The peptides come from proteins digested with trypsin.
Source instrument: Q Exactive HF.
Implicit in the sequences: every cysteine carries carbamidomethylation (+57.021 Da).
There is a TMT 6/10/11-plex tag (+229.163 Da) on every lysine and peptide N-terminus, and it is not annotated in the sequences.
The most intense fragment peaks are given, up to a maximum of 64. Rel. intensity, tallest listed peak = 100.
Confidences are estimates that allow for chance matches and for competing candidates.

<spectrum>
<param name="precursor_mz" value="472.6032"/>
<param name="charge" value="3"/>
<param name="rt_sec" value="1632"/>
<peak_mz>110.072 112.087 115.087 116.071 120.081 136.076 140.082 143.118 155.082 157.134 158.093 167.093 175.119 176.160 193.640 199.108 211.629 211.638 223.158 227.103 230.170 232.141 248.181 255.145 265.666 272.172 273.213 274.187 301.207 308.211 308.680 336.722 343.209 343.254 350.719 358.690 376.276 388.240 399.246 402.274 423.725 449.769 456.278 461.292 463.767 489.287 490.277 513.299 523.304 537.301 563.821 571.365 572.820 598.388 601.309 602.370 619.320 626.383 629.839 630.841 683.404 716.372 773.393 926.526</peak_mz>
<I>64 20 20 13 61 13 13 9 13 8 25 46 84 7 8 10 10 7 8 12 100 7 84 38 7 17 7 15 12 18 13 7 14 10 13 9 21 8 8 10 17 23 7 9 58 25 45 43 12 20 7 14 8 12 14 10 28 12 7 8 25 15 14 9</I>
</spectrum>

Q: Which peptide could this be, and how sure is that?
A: RSGLGPEFAPR, 0.99

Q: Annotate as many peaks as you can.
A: 112.087: imm. R-NH3 | 120.081: imm. F | 155.082: internal GP | 158.093: y1-NH3 | 175.119: y1 | 193.640: b1++ | 199.108: internal PE-CO | 227.103: internal PE | 230.170: whole tag | 255.145: y2-NH3 | 265.666: b3++ | 272.172: y2 | 343.209: y3 | 350.719: b5++ | 358.690: y6++ | 399.246: b6++ | 456.278: b2-NH3 | 463.767: b7++ | 490.277: y4 | 513.299: b3-NH3 | 537.301: b8++ | 572.820: b9++ | 601.309: y5-H2O | 619.320: y5 | 626.383: b4-NH3 | 683.404: b5-NH3 | 716.372: y6 | 773.393: y7 | 926.526: b7

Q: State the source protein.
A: Glutamine--fructose-6-phosphate aminotransferase [isomerizing] (glmS, Q31QV3), residues 392 to 402.

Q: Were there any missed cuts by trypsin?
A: Total missed: 1 (after R1).